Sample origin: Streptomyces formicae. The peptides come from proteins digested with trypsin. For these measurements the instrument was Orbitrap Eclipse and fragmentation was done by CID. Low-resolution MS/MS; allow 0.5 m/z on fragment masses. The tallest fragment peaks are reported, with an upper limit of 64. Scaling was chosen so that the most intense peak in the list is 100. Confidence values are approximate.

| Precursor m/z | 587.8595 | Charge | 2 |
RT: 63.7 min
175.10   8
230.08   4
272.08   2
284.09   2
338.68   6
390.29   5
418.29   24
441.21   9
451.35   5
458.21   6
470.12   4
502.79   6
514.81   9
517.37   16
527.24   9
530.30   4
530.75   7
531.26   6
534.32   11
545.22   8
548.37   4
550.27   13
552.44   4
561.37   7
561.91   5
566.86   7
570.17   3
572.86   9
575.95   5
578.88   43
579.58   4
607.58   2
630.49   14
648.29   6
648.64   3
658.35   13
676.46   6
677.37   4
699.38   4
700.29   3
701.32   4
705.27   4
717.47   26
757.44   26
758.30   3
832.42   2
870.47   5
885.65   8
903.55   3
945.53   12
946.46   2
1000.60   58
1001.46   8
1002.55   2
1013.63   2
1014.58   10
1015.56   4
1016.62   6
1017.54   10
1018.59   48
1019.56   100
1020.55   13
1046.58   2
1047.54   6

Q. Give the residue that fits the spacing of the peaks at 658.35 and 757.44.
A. Difference 99.09, in line with valine (V) (residue mass 99.07).

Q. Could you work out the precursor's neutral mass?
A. It comes to 1173.704 Da, via (m/z − 1.00728) × 2.

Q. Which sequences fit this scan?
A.
- [+304.2071]-LVLSPADR - 0.99

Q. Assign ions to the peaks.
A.
y1: 175.10
a1: 390.29
b1: 418.29
y4-NH3: 441.21
y4: 458.21
b2: 517.37
y5-H2O: 527.24
y5: 545.22
precursor-H2O²⁺: 578.88
b3: 630.49
y6: 658.35
b4-H2O: 699.38
b4: 717.47
y7: 757.44
y7 M+1: 758.30
b6: 885.65
b7: 1000.60
b7 M+1: 1001.46